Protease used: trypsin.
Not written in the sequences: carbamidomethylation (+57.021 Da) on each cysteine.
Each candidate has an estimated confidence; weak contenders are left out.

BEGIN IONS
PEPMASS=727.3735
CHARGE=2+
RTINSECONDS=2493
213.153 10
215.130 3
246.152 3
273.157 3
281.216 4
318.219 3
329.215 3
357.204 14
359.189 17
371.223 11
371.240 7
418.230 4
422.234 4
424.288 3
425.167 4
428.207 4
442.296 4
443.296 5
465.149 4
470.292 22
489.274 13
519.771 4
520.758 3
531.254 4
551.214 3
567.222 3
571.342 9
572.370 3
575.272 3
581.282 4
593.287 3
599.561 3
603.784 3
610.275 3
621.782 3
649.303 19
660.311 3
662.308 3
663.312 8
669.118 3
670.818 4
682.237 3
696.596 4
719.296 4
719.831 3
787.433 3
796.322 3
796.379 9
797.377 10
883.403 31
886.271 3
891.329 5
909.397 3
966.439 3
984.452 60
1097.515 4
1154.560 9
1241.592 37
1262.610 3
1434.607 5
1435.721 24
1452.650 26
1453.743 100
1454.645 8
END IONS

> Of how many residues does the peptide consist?
14 residues long.

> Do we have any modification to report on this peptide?
No, none.

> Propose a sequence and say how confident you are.
* LVSGITSFCATAAR: confident, 99%

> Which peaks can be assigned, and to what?
246.15 is y(2), 489.27 is y(5), 649.30 is y(6), 796.38 is y(7), 883.40 is y(8), 984.45 is y(9), 1097.52 is y(10), 1154.56 is y(11), 1241.59 is y(12), 670.82 is y(13)^2, 470.29 is b(5), 571.34 is b(6), 966.44 is y(9)-H2O, 662.31 is y(13)-NH3^2, 787.43 is b(8)-H2O, 1453.74 is p, 359.19 is SGIT internal

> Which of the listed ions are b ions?
b5 and b6.

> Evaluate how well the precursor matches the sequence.
Against the calculated m/z of 727.3770, the error is -4.8 ppm.